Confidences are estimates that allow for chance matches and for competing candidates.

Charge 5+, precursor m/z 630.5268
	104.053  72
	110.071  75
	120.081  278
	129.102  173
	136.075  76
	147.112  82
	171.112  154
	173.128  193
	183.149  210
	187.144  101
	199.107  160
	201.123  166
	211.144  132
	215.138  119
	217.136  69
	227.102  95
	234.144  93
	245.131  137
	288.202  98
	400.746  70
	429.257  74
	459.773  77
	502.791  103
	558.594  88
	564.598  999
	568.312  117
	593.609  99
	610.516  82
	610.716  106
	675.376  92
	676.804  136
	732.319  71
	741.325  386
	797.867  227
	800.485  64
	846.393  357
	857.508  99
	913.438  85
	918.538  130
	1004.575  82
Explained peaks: 288.202 [y2 +LR]; 913.438 [y7]; 676.804 [y11^2]; 741.325 [y12^2 +E]; 797.867 [y13^2 +L]; 846.393 [y14^2 +P]; 564.598 [y14^3]; 732.319 [y12-H2O^2]; 171.112 [internal TP-CO]; 183.149 [internal PL-CO]; 187.144 [internal LT-CO]; 199.107 [internal TP]; 211.144 [internal PL]; 215.138 [internal LT]; 110.071 [immonium H]; 120.081 [immonium F]; 136.075 [immonium Y]
Top hit: (+42.01)-RLLEYTPTARLTPLEAC(+57.02)AHSFFDELR 0.60; none of these 0.40

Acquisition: The sample derives from Homo sapiens. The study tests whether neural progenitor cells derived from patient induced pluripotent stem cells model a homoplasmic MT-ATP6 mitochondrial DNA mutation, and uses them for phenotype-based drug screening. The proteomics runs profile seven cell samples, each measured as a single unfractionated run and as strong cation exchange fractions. The sample: method: strong cation exchange fractionation; extract: strong cation exchange peptide fraction; fraction: SCX fraction X. The technique used to fragment the peptides was HCD.